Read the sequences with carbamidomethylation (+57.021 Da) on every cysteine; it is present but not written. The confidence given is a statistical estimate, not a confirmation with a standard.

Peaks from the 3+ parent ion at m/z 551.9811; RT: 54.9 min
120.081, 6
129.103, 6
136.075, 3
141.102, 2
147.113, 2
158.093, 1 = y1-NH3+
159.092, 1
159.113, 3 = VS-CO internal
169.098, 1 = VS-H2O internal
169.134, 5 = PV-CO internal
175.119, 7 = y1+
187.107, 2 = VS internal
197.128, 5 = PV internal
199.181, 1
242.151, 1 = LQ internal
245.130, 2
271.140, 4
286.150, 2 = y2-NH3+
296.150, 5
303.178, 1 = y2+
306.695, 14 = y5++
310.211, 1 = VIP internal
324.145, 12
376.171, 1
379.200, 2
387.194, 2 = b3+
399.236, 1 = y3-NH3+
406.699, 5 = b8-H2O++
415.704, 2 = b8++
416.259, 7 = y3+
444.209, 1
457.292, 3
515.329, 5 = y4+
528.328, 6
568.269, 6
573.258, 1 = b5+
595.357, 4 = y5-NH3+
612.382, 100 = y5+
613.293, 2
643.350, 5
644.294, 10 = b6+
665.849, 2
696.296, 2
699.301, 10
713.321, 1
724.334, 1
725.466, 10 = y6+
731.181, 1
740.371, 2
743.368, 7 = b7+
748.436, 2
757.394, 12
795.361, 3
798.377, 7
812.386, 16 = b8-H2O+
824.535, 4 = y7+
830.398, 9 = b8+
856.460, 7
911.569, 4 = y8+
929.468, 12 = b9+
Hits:
1. GK[GG]SADAVSVIPVLQR, 99%
Theoretical neutral mass: 1652.9210 Da | Error: +0.3 ppm | Intensity explained: 67% | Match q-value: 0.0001 | Source protein: ADP-sugar pyrophosphatase (Nudt5, Q9JKX6) | Position in protein: 55-69
Further peaks fit a co-eluting peptide: HWPFMVVNDAGRPK (3+, m/z 551.95): y1+ = 147.113; b2+ = 324.145; y5+ = 528.328; b4+ = 568.269; y6+ = 643.350; y7+ = 757.394; b6+ = 798.377; y8+ = 856.460

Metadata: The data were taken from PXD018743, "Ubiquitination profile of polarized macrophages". Biological source: Mus musculus. Sample details: material: macrophages; treatment: vehicle (PBS); extract: K-ε-GG ubiquitin remnant peptide enrichment. The protease here was trypsin. Recorded with HCD fragmentation (instrument: Q Exactive).